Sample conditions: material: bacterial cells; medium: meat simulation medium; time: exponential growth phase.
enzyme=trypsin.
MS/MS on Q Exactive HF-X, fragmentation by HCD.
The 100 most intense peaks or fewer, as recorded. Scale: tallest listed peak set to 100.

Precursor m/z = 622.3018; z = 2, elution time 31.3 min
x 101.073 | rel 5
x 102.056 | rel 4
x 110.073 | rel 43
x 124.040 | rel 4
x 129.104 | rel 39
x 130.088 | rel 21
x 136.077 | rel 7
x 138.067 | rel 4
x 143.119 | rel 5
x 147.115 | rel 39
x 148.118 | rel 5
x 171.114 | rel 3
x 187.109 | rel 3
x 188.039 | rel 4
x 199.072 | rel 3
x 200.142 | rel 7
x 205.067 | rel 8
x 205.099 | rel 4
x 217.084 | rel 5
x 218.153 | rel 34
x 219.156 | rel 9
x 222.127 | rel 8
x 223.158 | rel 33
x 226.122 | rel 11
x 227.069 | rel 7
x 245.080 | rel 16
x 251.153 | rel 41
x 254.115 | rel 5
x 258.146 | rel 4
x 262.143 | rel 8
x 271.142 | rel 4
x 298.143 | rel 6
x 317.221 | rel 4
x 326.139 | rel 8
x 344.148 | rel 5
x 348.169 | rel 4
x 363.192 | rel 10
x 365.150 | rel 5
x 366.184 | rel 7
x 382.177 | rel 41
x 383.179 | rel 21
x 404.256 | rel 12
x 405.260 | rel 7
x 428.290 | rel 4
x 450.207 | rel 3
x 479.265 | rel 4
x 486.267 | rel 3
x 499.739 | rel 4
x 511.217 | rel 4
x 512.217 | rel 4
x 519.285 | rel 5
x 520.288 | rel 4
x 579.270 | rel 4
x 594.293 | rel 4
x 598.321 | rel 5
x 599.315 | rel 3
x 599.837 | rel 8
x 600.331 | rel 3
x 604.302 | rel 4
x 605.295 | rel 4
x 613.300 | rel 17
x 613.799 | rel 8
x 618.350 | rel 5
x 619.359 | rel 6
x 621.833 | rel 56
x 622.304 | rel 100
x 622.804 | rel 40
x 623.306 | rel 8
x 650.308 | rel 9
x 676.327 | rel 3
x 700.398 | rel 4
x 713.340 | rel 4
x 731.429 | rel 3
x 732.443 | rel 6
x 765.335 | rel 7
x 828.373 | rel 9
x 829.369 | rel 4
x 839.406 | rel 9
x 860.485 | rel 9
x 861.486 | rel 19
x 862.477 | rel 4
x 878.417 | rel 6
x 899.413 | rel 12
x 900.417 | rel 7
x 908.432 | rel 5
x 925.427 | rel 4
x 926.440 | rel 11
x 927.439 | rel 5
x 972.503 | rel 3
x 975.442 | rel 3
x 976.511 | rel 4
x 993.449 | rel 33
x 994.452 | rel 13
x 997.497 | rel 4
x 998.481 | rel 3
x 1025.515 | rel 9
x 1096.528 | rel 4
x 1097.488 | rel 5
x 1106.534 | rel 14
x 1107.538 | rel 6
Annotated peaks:
102.056,imm E
110.073,imm H
129.104,y1-H2O
130.088,y1-NH3
147.115,y1
148.118,y1 13C
223.158,a2
251.153,b2
262.143,y2
344.148,internal DID
348.169,b3-H2O
363.192,y3
366.184,b3
479.265,b4
579.270,y5
594.293,b5
613.300,parent-H2O^2
613.799,parent-H2O^2 13C
622.304,parent^2
622.804,parent^2 13C
623.306,parent^2 13C2
650.308,y6
765.335,y7
878.417,y8
975.442,y9-H2O
993.449,y9
994.452,y9 13C
1097.488,b10
1106.534,y10
1107.538,y10 13C
Candidate: HLDIDASETDK
Posterior probability: 99%
PTMs: none
Molecular formula: C51H82N14O22
Calculated monoisotopic mass: 1242.5728 Da
Precursor error: +13.0 ppm
Share of listed intensity explained: 50%
Precursor neutral mass: 1242.589 Da
Order taken from the database: S7-E8